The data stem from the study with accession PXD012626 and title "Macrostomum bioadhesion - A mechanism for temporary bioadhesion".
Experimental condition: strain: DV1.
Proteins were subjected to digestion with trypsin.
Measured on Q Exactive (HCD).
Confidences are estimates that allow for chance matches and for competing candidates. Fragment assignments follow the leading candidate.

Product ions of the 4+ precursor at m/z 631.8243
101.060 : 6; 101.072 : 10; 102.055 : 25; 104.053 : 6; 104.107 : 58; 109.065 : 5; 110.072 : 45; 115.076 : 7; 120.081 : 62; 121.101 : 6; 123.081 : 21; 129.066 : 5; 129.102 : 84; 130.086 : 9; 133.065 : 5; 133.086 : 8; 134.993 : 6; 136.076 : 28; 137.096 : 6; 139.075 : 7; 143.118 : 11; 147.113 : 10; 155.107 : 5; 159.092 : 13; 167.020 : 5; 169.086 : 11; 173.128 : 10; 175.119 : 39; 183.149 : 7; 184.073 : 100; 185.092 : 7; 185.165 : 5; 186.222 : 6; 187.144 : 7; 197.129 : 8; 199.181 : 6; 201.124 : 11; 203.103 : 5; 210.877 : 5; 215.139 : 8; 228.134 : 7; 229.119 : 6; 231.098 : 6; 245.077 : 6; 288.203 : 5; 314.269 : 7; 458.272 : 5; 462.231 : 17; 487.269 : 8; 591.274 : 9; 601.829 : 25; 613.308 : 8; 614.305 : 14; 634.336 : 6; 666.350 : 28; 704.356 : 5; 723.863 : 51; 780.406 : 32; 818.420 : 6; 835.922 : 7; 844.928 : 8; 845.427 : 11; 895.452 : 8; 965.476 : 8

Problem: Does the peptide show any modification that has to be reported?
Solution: No modification to report.

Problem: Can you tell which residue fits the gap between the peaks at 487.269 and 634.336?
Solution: Observed difference: 147.067. Matching residue: phenylalanine (F). Residue mass: 147.068.

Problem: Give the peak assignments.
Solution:
175.12,y1+
462.23,y4+
591.27,y5+
704.36,y6+
601.83,y10++
666.35,y11++
723.86,y12++
780.41,y13++
844.93,y14++
895.45,y15++
487.27,b4+
634.34,b5+
965.48,b8+
835.92,y14-H2O++
818.42,b7-H2O+
101.07,imm Q
102.06,imm E
104.05,imm M
120.08,imm F
845.43,y14++ isotope

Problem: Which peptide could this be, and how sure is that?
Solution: KLNMFTTELDELRTQLESAER, 0.99